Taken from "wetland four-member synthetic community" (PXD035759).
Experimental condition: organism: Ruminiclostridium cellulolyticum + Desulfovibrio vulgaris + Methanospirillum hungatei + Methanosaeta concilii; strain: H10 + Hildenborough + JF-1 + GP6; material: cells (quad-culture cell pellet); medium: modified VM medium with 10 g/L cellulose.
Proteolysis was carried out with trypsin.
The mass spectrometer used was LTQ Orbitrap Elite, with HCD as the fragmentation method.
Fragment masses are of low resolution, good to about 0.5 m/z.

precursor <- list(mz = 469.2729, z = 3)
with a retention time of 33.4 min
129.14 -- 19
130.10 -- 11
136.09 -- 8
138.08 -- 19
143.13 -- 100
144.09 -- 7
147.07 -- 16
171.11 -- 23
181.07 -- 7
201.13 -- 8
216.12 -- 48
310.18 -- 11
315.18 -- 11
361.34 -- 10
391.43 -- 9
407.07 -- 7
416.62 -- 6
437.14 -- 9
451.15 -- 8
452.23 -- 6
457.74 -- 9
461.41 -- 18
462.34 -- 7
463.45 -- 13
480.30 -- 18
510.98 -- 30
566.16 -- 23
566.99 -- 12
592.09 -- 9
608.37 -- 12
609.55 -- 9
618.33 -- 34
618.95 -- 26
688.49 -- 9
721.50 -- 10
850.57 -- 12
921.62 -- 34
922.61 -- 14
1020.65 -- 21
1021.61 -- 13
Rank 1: GLSQVAEIKGIYK [firm]
Modified residues: none
Theoretical neutral mass: 1404.7977 Da
Mass error: -0.6 ppm
From protein: Propeptide PepSY amd peptidase M4 (Ccel_1339, B8I195)
Precursor neutral mass: 1404.797 Da
Marked peaks: y1 147.07, y2 310.18, y4 480.30, y5 608.37, y6 721.50, y6++ 361.34, y7 850.57, y8 921.62, y8++ 461.41, y9 1020.65, y9++ 510.98, y11++ 618.33, b2 171.11, y1-H2O 129.14, a2 143.13, precursor-H2O+++ 463.45, imm Y 136.09, y8 M+1 922.61, y9 M+1 1021.61